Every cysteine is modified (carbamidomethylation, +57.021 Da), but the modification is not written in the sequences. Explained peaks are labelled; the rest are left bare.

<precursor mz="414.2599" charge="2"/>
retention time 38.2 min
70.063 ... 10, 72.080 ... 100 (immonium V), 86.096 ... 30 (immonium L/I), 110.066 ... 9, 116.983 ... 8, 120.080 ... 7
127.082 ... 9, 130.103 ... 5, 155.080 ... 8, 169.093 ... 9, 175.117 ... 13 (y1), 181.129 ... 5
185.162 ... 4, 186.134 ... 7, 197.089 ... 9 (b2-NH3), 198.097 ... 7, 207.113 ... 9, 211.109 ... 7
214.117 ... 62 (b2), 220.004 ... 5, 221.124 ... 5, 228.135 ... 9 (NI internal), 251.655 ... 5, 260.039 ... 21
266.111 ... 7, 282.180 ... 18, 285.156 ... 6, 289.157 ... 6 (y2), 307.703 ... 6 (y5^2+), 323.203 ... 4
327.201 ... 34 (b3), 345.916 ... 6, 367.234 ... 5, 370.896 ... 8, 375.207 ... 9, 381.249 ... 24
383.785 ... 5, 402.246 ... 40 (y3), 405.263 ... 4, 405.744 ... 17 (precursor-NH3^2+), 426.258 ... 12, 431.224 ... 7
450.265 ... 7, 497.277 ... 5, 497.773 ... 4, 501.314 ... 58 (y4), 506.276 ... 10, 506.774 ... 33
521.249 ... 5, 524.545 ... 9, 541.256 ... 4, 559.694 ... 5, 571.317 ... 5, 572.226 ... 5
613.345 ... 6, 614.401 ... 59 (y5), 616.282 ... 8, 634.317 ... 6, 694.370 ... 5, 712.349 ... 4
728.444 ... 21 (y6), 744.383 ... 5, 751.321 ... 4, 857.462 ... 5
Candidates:
#1 VNIVINR (confidence 0.99)
Modifications: none; Chemical formula: C36H66N12O10; Theoretical neutral mass: 826.5025 Da; Bond coverage: 6 of 6; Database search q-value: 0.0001; Protein match: Pyridine nucleotide-disulfide oxidoreductase (hcaD, I3R0U9); Residues: 76-82; Protein's organism: Haloferax mediterranei

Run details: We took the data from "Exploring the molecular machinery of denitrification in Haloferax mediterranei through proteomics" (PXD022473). Sample origin: Haloferax mediterranei ATCC 33500. Recorded for this sample: strain: R-4 (ATCC 33500); material: membrane fraction (detergent micelles); genotype: wild type; treatment: anaerobic with 50 mM nitrate (denitrifying); time: 6 days anaerobic incubation; medium: 20% salt water with 0.5% yeast extract; extract: Triton X-100 solubilised membrane proteins; method: reversed-phase peptide LC, positive ESI QTOF, Auto MS/MS. Digestion was done with trypsin. How were the ions fragmented? By CID.